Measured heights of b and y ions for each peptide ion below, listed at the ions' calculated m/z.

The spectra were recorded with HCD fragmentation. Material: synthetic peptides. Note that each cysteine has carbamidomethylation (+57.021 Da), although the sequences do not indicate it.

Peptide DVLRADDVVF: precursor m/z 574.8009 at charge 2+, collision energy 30
166.086 (5200) [y1+]  215.103 (300) [b2+]  265.155 (1600) [y2+]  393.193 (300) [b7++]  442.727 (100) [b8++]
484.288 (100) [b4+]  670.352 (500) [b6+]  785.379 (5801) [b7+]  884.447 (10000) [b8+]  934.499 (200) [y8+]
983.516 (4099) [b9+]

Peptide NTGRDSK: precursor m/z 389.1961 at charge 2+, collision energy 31
147.113 (2400) [y1+]  216.098 (1100) [b2+]  234.145 (10000) [y2+]  281.651 (300) [y5++]  316.143 (200) [b6++]
332.175 (2800) [y6++]  349.172 (1100) [y3+]  429.220 (700) [b4+]  505.273 (300) [y4+]  544.247 (8101) [b5+]
562.294 (8599) [y5+]  631.279 (700) [b6+]  663.342 (5400) [y6+]

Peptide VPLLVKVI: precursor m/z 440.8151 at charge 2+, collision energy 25
132.102 (400) [y1+]  197.128 (900) [b2+]  231.170 (300) [y2+]  310.213 (300) [b3+]  325.734 (500) [b6++]
359.265 (400) [y3+]  375.268 (200) [b7++]  391.281 (10000) [y7++]  423.297 (500) [b4+]  458.334 (600) [y4+]
522.365 (200) [b5+]  571.418 (1200) [y5+]  650.460 (600) [b6+]  684.502 (1200) [y6+]  749.528 (300) [b7+]
781.555 (600) [y7+]

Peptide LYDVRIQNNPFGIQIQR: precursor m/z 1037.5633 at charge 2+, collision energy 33
175.119 (1200) [y1+]  277.155 (200) [b2+]  303.178 (200) [y2+]  392.182 (400) [b3+]  416.262 (300) [y3+]
491.250 (100) [b4+]  544.320 (300) [y4+]  558.793 (200) [b9++]  647.351 (400) [b5+]  714.426 (400) [y6+]
792.442 (200) [y13++]  841.976 (10000) [y14++]  888.494 (100) [b7+]  899.490 (300) [y15++]  958.547 (1100) [y8+]
1002.537 (100) [b8+]  1072.590 (300) [y9+]  1116.580 (600) [b9+]  1186.633 (300) [y10+]  1314.691 (500) [y11+]
1360.701 (200) [b11+]  1417.722 (200) [b12+]  1427.775 (500) [y12+]  1530.806 (200) [b13+]  1658.865 (100) [b14+]
1900.008 (200) [b16+]

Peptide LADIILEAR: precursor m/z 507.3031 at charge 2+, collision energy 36
175.119 (2400) [y1+]  185.128 (3501) [b2+]  246.156 (3601) [y2+]  300.155 (8599) [b3+]  375.199 (1899) [y3+]
413.239 (1000) [b4+]  488.283 (6499) [y4+]  526.324 (200) [b5+]  601.367 (10000) [y5+]  714.451 (4199) [y6+]
829.478 (10000) [y7+]  900.515 (4099) [y8+]

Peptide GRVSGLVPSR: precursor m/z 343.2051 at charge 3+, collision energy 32
175.119 (6499) [y1+]  180.106 (1400) [y3++]  214.130 (400) [b2+]  262.151 (2200) [y2+]  313.198 (200) [b3+]
359.204 (10000) [y3+]  400.230 (300) [b4+]  427.248 (200) [b9++]  457.252 (3701) [b5+]  570.336 (5801) [b6+]
669.404 (200) [b7+]

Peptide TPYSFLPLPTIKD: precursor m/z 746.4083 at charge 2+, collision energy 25
199.108 (1700) [b2+]  262.140 (3501) [y2+]  362.171 (1600) [b3+]  449.203 (2300) [b4+]  573.324 (4399) [y5+]
596.271 (1801) [b5+]  695.884 (2300) [y12++]  709.356 (3999) [b6+]  783.461 (10000) [y7+]  896.545 (3401) [y8+]
919.492 (2600) [b8+]  1043.614 (2300) [y9+]  1117.593 (800) [b10+]  1130.646 (3000) [y10+]  1230.677 (2200) [b11+]
1293.709 (2500) [y11+]